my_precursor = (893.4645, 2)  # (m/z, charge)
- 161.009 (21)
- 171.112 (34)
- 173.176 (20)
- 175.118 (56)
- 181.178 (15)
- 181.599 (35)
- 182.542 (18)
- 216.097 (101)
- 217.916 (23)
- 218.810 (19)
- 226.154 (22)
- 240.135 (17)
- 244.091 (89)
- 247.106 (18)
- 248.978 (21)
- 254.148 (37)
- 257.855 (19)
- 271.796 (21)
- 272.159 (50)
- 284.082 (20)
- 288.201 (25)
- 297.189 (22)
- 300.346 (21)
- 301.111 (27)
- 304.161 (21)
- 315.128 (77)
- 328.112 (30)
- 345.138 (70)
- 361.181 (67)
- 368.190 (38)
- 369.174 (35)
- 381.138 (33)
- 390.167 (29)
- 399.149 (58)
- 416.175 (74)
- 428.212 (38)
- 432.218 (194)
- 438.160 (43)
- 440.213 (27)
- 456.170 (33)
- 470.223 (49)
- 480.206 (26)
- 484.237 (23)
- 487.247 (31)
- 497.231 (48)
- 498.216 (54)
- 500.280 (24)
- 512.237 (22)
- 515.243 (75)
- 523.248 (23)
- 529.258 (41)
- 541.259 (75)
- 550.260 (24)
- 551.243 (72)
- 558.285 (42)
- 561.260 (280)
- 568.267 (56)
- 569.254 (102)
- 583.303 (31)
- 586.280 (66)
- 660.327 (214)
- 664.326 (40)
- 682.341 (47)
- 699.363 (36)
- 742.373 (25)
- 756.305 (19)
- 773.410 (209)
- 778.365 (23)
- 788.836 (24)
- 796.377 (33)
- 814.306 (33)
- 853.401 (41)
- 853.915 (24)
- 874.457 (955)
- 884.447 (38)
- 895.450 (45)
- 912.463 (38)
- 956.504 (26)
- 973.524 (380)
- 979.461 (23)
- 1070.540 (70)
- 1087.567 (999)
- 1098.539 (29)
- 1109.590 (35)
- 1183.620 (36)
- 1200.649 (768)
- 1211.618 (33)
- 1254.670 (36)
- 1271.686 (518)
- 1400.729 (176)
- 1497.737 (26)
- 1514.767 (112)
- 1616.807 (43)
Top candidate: GLTNEALNVTLVEAGER - 0.99
Chemical formula: C75H128N22O28 | Calculated mass: 1784.9268 Da | Explained intensity: 81% | Cleavages seen: 15 of 16 | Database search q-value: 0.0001 | Measured neutral mass: 1784.914 Da
Peak identities: 175.118 (y1+); 304.161 (y2+); 361.181 (y3+); 432.218 (y4+); 561.260 (y5+); 660.327 (y6+); 773.410 (y7+); 874.457 (y8+); 973.524 (y9+); 1087.567 (y10+); 1200.649 (y11+); 1271.686 (y12+); 1400.729 (y13+); 1514.767 (y14+); 171.112 (b2+); 272.159 (b3+); 515.243 (b5+); 586.280 (b6+); 699.363 (b7+); 956.504 (y9-NH3+); 1070.540 (y10-NH3+); 1183.620 (y11-NH3+); 1254.670 (y12-NH3+); 1497.737 (y14-NH3+); 254.148 (b3-H2O+); 368.190 (b4-H2O+); 369.174 (b4-NH3+); 497.231 (b5-H2O+); 498.216 (b5-NH3+); 568.267 (b6-H2O+); 569.254 (b6-NH3+); 682.341 (b7-NH3+); 796.377 (b8-NH3+); 895.450 (b9-NH3+); 487.247 (a5+); 558.285 (a6+); 216.097 (int. TN); 244.091 (int. NE); 315.128 (int. NEA); 345.138 (int. TNE); 416.175 (int. TNEA); 428.212 (int. NEAL)

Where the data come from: Protease for the digest: trypsin. Instrument: Orbitrap Fusion Lumos (fragmentation by HCD).